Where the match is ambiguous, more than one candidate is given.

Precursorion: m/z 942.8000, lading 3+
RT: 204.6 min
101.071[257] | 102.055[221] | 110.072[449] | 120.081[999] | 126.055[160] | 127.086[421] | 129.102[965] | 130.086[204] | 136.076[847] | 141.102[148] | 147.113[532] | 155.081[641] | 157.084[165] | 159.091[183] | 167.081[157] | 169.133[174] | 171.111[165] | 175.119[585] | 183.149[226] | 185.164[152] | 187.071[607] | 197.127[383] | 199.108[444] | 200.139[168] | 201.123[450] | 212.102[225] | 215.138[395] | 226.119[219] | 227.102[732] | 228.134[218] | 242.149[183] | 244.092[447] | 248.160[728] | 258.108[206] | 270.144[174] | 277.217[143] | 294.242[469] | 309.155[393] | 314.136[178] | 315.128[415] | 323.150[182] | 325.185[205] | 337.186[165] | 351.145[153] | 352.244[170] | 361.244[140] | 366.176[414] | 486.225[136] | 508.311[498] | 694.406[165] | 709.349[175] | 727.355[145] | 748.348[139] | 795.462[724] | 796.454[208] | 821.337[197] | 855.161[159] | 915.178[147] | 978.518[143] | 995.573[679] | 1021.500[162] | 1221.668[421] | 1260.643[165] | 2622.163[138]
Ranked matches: {"GEGEQLLGPPNPEGDNPESITSVFITK as its M+1 isotope": "90%"}
Chemical formula: C123H193N31O45
Calculated mass: 2824.3767 Da
Protein's organism: Homo sapiens
Measured neutral mass: 2825.378 Da (M+1 peak)
Order not fixed by the main ion series: G1-E2, E4-L7, P9-N16, P17-E18, S19-I20, S22-V23
Annotated peaks:
| m/z | ion |
|---|---|
| 101.071 | imm Q |
| 102.055 | imm E |
| 120.081 | imm F |
| 129.102 | y1-H2O |
| 130.086 | y1-NH3 |
| 147.113 | y1 |
| 187.071 | b2 |
| 244.092 | b3 |
| 248.160 | y2 |
| 309.155 | internal-PPN |
| 314.136 | internal-PES |
| 315.128 | internal-GEQ |
| 361.244 | y3 |
| 366.176 | internal-GPPN |
| 508.311 | y4 |
| 694.406 | y6 |
| 709.349 | b7-H2O |
| 727.355 | b7 |
| 795.462 | y7 |
| 995.573 | y9 |
| 1021.500 | y19(2+) |
| 1221.668 | y11 |

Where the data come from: Material from Homo sapiens was analysed. The sample: material: peripheral blood mononuclear cells; treatment: inflammatory stimulation; extract: nuclear proteins; method: Q Exactive LC-MS/MS. The enzyme used for digestion was trypsin. The fragments were produced by HCD.